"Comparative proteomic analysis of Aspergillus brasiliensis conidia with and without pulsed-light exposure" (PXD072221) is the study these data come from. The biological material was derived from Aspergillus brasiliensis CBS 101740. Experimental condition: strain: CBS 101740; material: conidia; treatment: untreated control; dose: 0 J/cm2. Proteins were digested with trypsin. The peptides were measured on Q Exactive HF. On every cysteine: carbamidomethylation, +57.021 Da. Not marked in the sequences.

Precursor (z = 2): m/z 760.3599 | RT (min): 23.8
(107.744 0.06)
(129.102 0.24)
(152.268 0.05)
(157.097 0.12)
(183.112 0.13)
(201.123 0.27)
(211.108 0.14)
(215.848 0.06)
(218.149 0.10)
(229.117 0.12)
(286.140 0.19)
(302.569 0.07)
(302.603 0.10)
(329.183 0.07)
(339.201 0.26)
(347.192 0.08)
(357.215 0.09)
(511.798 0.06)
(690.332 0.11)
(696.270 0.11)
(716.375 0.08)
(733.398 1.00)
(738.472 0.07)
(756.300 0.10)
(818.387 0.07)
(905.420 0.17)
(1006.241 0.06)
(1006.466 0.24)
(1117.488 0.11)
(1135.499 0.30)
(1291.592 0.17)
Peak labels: y2 +AK at 218.149; y3 +E at 347.192; y6 +EDV at 690.332; y7 +Q at 818.387; y8 +S at 905.420; y9 +T at 1006.466; y10 +E at 1135.499; y12 +GV at 1291.592; b2 +EV at 229.117; b3 +G at 286.140; y1-H2O at 129.102; y3-H2O at 329.183; y10-H2O at 1117.488; b2-H2O at 211.108; a2 at 201.123; VG internal at 157.097
Sequence: EVGVETSQEDVEAK (confidence 99%)
PTMs: none; Chemical formula: C62H102N16O28; Mass error: +0.2 ppm; Backbone bonds with an ion: 9 of 13; Species: Aspergillus brasiliensis; Precursor neutral mass: 1518.705 Da